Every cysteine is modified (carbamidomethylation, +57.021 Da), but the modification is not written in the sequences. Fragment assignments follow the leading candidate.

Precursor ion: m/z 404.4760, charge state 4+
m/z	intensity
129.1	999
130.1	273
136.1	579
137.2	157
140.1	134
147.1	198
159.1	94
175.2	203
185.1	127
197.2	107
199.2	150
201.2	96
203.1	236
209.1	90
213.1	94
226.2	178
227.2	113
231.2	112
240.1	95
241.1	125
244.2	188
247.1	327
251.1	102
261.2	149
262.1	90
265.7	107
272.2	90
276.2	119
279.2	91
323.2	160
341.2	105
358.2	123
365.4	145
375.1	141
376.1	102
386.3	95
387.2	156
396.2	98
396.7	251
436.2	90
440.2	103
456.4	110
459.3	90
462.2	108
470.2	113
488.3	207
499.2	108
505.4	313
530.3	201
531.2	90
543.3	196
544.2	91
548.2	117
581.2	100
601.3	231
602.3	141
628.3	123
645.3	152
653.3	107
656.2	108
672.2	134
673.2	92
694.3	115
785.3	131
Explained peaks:
129.1,y1-18
505.4,y12(3+)
203.1,a2
601.3,y5
488.3,y4
147.1,y1
323.2,b5(2+)
387.2,b6(2+)
645.3,b5
261.2,y2
365.4,y6(2+)
375.1,y3
358.2,y3-17
628.3,b5-17 or y10(2+)
470.2,y4-18
231.2,b2
Leading candidate: TEEREQIKLLNNK [high]
Molecular formula: C68H119N21O24; Monoisotopic mass: 1613.8737 Da; Mass error: +0.7 ppm; Bonds covered: 10 of 12; From protein: Keratin, type II cytoskeletal 4 (KRT4, P19013); Order taken from the database: E3-E5

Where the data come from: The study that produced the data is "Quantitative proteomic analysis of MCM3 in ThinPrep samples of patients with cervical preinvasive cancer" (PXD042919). This sample is of Homo sapiens origin. Sample details: material: cervical cytology cells (ThinPrep liquid-based sample); method: Orbitrap Fusion Lumos, DDA. The digest was prepared with trypsin. Low-resolution MS/MS; allow 0.5 m/z on fragment masses.